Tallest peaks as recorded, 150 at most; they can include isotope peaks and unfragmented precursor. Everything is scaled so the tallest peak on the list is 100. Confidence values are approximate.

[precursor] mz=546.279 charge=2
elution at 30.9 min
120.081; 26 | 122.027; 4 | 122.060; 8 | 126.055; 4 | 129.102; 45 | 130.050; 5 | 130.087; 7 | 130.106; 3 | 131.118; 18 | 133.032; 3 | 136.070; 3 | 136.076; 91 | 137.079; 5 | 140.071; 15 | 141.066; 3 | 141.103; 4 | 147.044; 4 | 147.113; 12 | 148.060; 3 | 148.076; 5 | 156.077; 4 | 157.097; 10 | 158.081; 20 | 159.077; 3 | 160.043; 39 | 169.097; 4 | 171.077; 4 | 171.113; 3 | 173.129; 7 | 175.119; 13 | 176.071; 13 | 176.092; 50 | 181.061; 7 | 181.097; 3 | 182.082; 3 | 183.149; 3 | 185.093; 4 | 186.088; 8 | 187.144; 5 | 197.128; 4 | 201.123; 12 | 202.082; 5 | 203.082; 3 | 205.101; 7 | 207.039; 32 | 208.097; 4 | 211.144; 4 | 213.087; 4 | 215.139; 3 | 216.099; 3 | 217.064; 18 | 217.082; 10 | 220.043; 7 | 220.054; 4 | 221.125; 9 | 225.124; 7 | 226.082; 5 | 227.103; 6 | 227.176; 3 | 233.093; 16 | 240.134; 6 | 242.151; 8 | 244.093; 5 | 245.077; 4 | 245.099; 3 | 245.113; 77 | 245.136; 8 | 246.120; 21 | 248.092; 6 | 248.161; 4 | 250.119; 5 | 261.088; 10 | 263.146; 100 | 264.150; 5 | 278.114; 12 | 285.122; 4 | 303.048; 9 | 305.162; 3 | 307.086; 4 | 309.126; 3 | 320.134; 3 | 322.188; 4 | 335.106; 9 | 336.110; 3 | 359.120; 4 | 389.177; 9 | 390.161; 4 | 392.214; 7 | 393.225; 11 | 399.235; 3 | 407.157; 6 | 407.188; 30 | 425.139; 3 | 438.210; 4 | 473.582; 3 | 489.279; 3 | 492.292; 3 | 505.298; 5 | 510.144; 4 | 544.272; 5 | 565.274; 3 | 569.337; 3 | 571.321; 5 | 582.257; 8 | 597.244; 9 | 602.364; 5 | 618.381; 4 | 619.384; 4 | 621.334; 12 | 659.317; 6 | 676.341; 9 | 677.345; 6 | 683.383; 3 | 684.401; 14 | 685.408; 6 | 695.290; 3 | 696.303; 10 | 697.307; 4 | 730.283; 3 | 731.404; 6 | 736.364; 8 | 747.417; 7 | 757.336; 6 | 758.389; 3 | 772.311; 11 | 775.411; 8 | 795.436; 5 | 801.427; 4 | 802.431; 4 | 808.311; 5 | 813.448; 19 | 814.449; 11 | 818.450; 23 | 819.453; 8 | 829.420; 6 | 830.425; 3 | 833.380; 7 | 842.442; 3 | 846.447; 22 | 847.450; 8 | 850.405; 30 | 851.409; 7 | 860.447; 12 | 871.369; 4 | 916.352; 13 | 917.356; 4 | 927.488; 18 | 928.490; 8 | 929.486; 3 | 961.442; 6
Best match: LQNDEVAFR (favoured, 75%) or other (outside chance, 25%)
Precursor neutral mass: 1090.543 Da
Ions assigned:
120.081	imm F
175.119	y1+
225.124	b2-NH3+
242.151	b2+
305.162	y2-NH3+
322.188	y2+
393.225	y3+
492.292	y4+
582.257	b5-H2O+
621.334	y5+
736.364	y6+
833.380	y7-NH3+
850.405	y7+
851.409	y7+ isotope
961.442	y8-NH3+

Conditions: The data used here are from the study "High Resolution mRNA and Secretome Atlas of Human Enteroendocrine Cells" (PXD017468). The sample was prepared from Homo sapiens. Conditions of this sample: material: organoid conditioned medium; treatment: forskolin; dose: 10 µM; time: 24 h secretion after 5 days differentiation; extract: 10 kDa filtrate, endogenous peptides. Proteins were proteolysed with trypsin. The measurements used Q Exactive HF as the mass spectrometer and HCD for fragmentation.